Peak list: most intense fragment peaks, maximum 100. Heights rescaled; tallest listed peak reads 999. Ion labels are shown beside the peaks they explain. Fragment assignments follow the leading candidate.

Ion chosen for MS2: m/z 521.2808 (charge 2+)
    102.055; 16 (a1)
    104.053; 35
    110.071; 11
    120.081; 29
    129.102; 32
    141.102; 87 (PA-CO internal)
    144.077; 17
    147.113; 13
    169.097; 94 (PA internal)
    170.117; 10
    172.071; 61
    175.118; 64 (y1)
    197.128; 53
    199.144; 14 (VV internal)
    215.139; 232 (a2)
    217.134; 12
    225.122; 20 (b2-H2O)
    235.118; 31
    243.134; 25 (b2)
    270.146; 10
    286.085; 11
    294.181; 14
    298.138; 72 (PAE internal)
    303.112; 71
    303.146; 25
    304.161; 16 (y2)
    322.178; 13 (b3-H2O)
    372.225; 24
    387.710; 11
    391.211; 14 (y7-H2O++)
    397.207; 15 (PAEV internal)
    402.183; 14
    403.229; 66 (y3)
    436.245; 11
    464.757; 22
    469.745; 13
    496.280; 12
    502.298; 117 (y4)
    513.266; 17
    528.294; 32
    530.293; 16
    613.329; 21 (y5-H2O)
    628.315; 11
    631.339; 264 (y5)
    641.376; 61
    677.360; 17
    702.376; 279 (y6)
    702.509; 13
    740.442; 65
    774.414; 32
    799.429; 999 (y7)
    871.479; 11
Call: ELPAEVVER
Probability: 99%
Runners-up: none
Mods: none | Monoisotopic mass: 1040.5502 Da | Precursor error: -3.0 ppm | Matched intensity: 75% | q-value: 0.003 | Neutral mass: 1040.547 Da
Further peaks fit a co-eluting peptide: KVEGNFNPFASPQK (3+), giving y1 147.113, y3 372.225, y5 530.293, y6 677.360, y7 774.414

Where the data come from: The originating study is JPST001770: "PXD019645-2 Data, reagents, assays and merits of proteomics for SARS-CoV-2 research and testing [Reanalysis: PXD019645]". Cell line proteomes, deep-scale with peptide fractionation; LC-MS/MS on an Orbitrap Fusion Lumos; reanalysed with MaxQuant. Proteins were proteolysed with trypsin. These spectra were measured on Orbitrap Fusion Lumos.